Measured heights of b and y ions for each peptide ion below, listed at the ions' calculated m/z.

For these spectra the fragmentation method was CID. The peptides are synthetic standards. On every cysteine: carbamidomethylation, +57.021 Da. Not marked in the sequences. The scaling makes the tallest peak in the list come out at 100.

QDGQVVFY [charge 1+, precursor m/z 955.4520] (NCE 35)
301.114 17 b3
428.218 1 y3
429.173 10 b4
527.286 3 y4
528.241 27 b5
627.310 75 b6
655.345 1 y5
712.366 6 y6
774.378 100 b7

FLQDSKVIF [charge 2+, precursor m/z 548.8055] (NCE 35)
166.086 22 y1
261.160 25 b2
279.170 17 y2
360.190 2 b6++
378.239 3 y3
389.218 14 b3
409.724 26 b7++
418.729 37 y7++
466.266 45 b8++
475.271 11 y8++
504.245 10 b4
506.334 5 y4
591.277 6 b5
593.366 11 y5
708.393 35 y6
719.372 11 b6
818.441 66 b7
836.451 57 y7
931.525 100 b8
949.535 2 y8

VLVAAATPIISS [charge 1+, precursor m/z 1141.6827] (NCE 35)
383.265 2 b4
454.302 3 b5
516.303 33 y5
525.340 8 b6
617.350 17 y6
626.387 44 b7
688.388 7 y7
723.440 2 b8
759.425 5 y8
830.462 9 y9
836.524 32 b9
929.530 3 y10
949.608 100 b10
1036.640 69 b11

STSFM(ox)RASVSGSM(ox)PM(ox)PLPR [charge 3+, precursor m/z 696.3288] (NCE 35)
272.172 16 y2
363.666 37 b6++
399.184 2 b7++
437.220 8 y7++
482.309 25 y4
492.234 6 b9++
509.246 12 y9++
535.750 6 b10++
552.762 22 y10++
564.261 6 b11++
570.223 2 b5
602.297 12 y11++
607.777 8 b12++
629.344 10 y5
645.813 14 y12++
681.331 92 y13++
726.397 100 y6
729.821 4 b14++
759.382 4 y14++
797.361 6 b7
803.339 20 b15++
832.899 8 y15++
851.865 6 b16++
873.432 10 y7
884.393 6 b8
906.434 12 y16++
908.407 41 b17++
949.950 14 y17++
956.934 6 b18++
960.464 8 y8
983.461 12 b9
1000.474 4 y18++
1017.486 8 y9
1070.494 10 b10
1104.518 8 y10
1127.515 6 b11
1361.655 10 y13

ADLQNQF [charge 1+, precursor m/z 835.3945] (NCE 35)
294.145 1 y2
300.155 3 b3
408.188 15 y3
428.214 7 b4
536.246 8 y4
542.257 30 b5
649.330 12 y5
670.315 100 b6

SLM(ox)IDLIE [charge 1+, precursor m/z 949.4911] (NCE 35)
348.159 2 b3
461.243 3 b4
489.255 4 y4
576.270 9 b5
602.340 5 y5
689.354 48 b6
749.375 2 y6
802.438 100 b7